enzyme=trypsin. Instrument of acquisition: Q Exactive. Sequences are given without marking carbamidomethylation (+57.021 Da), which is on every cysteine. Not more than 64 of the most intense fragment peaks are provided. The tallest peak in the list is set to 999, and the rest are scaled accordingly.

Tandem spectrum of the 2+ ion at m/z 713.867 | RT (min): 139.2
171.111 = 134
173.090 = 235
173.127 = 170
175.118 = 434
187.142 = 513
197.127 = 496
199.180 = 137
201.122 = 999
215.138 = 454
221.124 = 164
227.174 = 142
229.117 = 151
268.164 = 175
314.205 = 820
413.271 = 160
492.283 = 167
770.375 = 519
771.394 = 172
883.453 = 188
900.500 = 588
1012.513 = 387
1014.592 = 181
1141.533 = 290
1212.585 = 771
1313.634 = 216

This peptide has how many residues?
12 residues.

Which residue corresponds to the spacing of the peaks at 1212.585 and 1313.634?
The residue mass of threonine (T) is 101.048, which matches the gap of 101.049.

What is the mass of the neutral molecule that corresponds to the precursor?
Take the m/z, subtract 1.00728, multiply what remains by 2, and you get 1425.719 Da.

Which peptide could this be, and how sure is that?
ITAEELYDLFGR
Certainty: almost certain

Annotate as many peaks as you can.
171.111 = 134 unassigned
173.090 = 235 internal-TA
173.127 = 170 unassigned
175.118 = 434 y1
187.142 = 513 a2
197.127 = 496 b2-H2O
199.180 = 137 unassigned
201.122 = 999 internal-DL-CO
215.138 = 454 b2
221.124 = 164 unassigned
227.174 = 142 unassigned
229.117 = 151 internal-DL
268.164 = 175 b3-H2O
314.205 = 820 unassigned
413.271 = 160 unassigned
492.283 = 167 y4
770.375 = 519 y6
771.394 = 172 unassigned
883.453 = 188 y7
900.500 = 588 unassigned
1012.513 = 387 y8
1014.592 = 181 unassigned
1141.533 = 290 y9
1212.585 = 771 y10
1313.634 = 216 y11

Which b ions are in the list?
b2.

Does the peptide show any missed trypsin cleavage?
None.

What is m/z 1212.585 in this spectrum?
At m/z 1212.585 the ion is y10, which denotes the last 10 residues (AEELYDLFGR), charge 1+.